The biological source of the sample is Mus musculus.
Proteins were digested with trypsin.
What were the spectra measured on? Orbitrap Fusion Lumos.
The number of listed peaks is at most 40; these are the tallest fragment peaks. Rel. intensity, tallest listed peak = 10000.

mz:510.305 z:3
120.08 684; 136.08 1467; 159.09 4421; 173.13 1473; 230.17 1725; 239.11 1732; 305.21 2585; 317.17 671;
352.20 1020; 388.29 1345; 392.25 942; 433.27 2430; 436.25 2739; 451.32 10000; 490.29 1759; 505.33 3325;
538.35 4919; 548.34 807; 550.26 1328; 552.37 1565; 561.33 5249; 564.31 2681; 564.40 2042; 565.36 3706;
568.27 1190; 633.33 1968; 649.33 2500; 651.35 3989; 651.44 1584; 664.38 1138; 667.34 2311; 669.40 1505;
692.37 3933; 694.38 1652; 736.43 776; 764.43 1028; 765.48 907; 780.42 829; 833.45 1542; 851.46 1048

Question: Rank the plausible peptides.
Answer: (tmtpro)-MQSLSLNK(tmtpro) (99%)

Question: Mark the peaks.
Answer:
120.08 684 n/a; 136.08 1467 n/a; 159.09 4421 n/a; 173.13 1473 n/a; 230.17 1725 n/a; 239.11 1732 n/a; 305.21 2585 intact tag; 317.17 671 n/a;
352.20 1020 n/a; 388.29 1345 n/a; 392.25 942 n/a; 433.27 2430 n/a; 436.25 2739 b(1); 451.32 10000 y(1); 490.29 1759 n/a; 505.33 3325 n/a;
538.35 4919 n/a; 548.34 807 y(2)-NH3; 550.26 1328 n/a; 552.37 1565 n/a; 561.33 5249 n/a; 564.31 2681 b(2); 564.40 2042 n/a; 565.36 3706 y(2);
568.27 1190 n/a; 633.33 1968 b(3)-H2O; 649.33 2500 n/a; 651.35 3989 b(3); 651.44 1584 n/a; 664.38 1138 n/a; 667.34 2311 n/a; 669.40 1505 n/a;
692.37 3933 n/a; 694.38 1652 n/a; 736.43 776 n/a; 764.43 1028 b(4); 765.48 907 y(4); 780.42 829 n/a; 833.45 1542 b(5)-H2O; 851.46 1048 b(5)

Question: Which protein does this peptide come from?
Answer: 28 kDa heat- and acid-stable phosphoprotein (Pdap1, Q3UHX2), residues 174 to 181.

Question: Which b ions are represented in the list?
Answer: b1, b2, b3, b4 and b5.

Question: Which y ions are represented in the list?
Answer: y1, y2 and y4.

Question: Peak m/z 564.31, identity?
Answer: Ion: b(2). m/z: 564.31. Corresponds to the first 2 residues (MQ), charge 1+.